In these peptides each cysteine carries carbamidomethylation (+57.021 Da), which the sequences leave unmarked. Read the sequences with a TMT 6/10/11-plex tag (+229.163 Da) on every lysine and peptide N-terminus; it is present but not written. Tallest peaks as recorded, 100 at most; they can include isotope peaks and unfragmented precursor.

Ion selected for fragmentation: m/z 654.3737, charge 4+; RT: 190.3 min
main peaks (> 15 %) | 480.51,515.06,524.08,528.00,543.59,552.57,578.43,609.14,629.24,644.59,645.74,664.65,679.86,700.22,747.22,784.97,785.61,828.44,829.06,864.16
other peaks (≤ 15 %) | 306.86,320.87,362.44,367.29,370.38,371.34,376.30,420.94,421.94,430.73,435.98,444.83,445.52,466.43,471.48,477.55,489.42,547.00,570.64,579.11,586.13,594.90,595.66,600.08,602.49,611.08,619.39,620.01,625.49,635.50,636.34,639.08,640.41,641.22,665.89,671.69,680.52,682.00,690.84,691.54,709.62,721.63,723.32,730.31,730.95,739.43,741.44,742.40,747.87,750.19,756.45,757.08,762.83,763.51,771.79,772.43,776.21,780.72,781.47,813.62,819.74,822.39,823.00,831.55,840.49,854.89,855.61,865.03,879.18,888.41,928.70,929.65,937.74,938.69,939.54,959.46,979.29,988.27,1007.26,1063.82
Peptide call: HCLTFASGLAATTTITHLLK
Certainty: 0.99
Not ruled out: none in contention
Chemical formula: C112[13C]8H198N28[15N]2O32S | Error: -2.3 ppm | From protein: Cystathionine gamma-lyase (Cth, A0A0G2K3C5) | Position in protein: 82-101 | Protein's organism: Rattus norvegicus | Measured neutral mass: 2613.466 Da
Peak annotations: y1+ (376.30) | y2+ (489.42) | y3+ (602.49) | y4+ (739.43) | y5+ (840.49) | y7++ (528.00) | y8++ (578.43) | y9++ (629.24) | y10++ (664.65) | y11++ (700.22) | y12++ (756.45) | y13++ (784.97) | y14++ (828.44) | y15++ (864.16) | y16++ (937.74) | b1+ (367.29) | b3+ (640.41) | b4+ (741.44) | b5+ (888.41) | b6+ (959.46) | b6++ (480.51) | b8++ (552.57) | b9++ (609.14) | b10++ (644.59) | b11++ (679.86) | b16++ (938.69) | b7++ or y13+++ (524.08) | b4+ isotope (742.40)

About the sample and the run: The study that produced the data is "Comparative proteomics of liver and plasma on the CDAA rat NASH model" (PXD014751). The origin of the sample is Rattus norvegicus. Sample conditions: strain: Han Wistar (RjHan:WI); time: 12 weeks on diet; diet: CDAA and CSAA animals mixed in one TMT plex. Proteins were proteolysed with trypsin. MS/MS on Orbitrap Fusion Lumos, fragmentation by CID. Fragment tolerance: 0.5 m/z.